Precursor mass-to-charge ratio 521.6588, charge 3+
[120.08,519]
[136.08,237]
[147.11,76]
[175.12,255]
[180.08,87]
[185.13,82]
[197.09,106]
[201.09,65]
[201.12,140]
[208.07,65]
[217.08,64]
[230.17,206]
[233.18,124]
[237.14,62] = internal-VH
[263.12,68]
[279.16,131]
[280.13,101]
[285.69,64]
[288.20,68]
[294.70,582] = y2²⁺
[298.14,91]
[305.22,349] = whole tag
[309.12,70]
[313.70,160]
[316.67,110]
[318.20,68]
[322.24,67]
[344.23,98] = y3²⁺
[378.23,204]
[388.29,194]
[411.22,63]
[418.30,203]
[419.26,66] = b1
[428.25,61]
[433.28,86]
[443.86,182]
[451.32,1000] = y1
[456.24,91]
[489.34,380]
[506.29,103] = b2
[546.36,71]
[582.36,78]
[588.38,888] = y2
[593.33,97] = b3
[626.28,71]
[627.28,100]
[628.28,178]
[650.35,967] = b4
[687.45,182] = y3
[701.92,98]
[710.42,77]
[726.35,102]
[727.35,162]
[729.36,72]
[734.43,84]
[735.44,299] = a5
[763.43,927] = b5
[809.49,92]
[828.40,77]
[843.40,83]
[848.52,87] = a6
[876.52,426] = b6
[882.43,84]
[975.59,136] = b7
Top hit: [TMTpro]-NSSGLIVHK[TMTpro] (99%)
Mods: a TMTpro tag on the N-terminus and a TMTpro tag on K9
Calculated monoisotopic mass: 1561.9437 Da
Explained intensity: 51%
Taxon: Mus musculus
Stretches of unproven order: none

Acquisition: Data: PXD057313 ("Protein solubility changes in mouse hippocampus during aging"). The sample under study is from Mus musculus. Sample conditions: run type: fraction series; material: hippocampus; fraction: 9. Proteins were digested with trypsin. Spectra were acquired by HCD fragmentation; the instrument was Orbitrap Exploris 480.